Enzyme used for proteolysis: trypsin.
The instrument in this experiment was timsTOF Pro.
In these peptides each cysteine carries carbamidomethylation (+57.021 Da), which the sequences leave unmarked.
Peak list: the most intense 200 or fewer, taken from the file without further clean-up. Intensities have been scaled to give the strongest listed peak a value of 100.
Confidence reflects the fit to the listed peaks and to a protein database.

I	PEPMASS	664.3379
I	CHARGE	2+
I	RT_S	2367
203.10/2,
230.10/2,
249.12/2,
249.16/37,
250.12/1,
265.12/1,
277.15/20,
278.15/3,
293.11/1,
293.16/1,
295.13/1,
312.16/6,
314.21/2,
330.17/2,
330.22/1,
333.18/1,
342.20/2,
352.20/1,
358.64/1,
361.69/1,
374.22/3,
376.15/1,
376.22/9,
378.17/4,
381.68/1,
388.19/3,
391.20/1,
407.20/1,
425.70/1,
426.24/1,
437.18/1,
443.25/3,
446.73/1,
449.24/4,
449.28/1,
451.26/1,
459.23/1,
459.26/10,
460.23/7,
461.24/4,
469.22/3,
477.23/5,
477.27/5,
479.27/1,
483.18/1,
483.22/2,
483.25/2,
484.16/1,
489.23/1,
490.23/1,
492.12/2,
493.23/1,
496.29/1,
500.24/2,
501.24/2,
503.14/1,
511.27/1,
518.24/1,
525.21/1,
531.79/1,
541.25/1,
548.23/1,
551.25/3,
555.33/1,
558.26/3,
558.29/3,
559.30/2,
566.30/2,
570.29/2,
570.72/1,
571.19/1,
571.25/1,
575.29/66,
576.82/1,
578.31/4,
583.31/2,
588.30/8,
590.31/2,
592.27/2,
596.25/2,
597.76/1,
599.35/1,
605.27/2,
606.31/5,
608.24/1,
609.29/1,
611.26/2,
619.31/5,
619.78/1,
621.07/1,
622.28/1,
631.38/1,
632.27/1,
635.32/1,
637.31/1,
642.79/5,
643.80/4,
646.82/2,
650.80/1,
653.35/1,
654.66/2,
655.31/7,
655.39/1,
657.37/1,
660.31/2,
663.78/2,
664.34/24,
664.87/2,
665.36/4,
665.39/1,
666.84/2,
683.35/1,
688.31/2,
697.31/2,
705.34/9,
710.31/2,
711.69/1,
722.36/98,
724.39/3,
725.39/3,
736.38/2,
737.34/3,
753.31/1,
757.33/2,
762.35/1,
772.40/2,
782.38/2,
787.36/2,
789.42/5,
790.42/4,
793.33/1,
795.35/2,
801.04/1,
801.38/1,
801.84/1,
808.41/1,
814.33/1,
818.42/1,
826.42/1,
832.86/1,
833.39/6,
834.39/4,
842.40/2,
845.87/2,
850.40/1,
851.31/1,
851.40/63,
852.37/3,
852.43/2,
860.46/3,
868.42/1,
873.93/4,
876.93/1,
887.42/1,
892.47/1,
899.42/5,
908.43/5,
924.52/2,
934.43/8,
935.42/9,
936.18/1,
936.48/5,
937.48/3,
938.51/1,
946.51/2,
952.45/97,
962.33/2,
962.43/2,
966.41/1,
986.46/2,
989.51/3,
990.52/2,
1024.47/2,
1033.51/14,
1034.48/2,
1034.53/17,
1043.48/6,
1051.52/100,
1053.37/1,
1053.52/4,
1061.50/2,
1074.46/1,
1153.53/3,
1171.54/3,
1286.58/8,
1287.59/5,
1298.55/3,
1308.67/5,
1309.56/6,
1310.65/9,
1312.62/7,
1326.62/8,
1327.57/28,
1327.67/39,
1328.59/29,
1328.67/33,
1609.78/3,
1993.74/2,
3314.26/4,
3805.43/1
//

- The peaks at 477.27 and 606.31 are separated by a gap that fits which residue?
  Observed 129.04, residue mass 129.04, matched to glutamate (E).

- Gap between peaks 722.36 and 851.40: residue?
  The residue mass of glutamate (E) is 129.04, which matches the gap of 129.04.

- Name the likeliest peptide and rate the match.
  YIVTEFGGSQAR
Match confidence: secure, 99%

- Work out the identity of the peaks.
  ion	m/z
y6	575.29
y7	722.36
y8	851.40
y9	952.45
y10	1051.52
b2	277.15
b3	376.22
b4	477.27
b5	606.31
y6-NH3	558.26
y7-NH3	705.34
y8-H2O	833.39
y9-NH3	935.42
y10-H2O	1033.51
y10-NH3	1034.48
b4-H2O	459.26
b5-H2O	588.30
a2	249.16
a4	449.28
a5	578.31
p 2+	664.34
p	1327.67
int VTE-H2O	312.16
int VTE	330.17
int TEF	378.17
int IVTE	443.25
y8-H2O isotope	834.39
p isotope	1328.67

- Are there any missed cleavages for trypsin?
  No, none.

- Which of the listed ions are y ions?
  y6, y7, y8, y9 and y10.